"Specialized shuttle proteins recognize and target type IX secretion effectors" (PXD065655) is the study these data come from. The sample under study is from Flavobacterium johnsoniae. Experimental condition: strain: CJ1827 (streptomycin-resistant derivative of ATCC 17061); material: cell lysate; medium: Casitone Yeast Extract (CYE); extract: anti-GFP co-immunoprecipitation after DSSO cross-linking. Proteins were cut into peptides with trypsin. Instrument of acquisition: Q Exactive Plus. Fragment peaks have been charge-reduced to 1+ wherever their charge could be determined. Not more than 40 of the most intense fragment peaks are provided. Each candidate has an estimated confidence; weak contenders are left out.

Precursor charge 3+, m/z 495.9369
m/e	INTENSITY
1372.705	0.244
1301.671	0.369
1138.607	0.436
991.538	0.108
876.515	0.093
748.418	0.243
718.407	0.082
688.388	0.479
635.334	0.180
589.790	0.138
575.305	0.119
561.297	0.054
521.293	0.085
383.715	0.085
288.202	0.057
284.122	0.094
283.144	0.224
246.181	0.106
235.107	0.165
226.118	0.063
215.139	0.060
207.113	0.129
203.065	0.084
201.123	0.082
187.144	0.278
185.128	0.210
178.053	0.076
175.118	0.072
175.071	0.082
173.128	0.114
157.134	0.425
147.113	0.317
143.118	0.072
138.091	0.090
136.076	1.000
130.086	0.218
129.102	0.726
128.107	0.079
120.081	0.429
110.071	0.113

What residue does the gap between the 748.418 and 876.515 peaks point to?
The difference is 128.097, which corresponds to lysine (K), residue mass 128.095.

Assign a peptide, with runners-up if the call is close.
LAYFDKINSSTVK
Match confidence: high
Alternative assignments: none found

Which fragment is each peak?
120.081 F immonium, 129.102 y(1)-H2O+, 130.086 y(1)-NH3+, 136.076 Y immonium, 147.113 y(1)+, 157.134 a(2)+, 173.128 int(TV-CO), 175.071 int(SS), 185.128 b(2)+, 201.123 int(TV), 207.113 int(AY-CO), 235.107 int(AY), 246.181 y(2)+, 521.293 y(5)+, 561.297 y(10)-NH3++, 635.334 y(6)+, 748.418 y(7)+, 876.515 y(8)+, 991.538 y(9)+, 1138.607 y(10)+, 1301.671 y(11)+, 1372.705 y(12)+

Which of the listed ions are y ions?
y1, y2, y5, y6, y7, y8, y9, y10, y11 and y12.

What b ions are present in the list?
b2.

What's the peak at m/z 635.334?
m/z 635.334 is identified as y(6)+, representing the last 6 residues (NSSTVK), charge 1+.

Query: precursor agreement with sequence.
Using the theoretical m/z of 495.9364, one obtains an error of +0.9 ppm.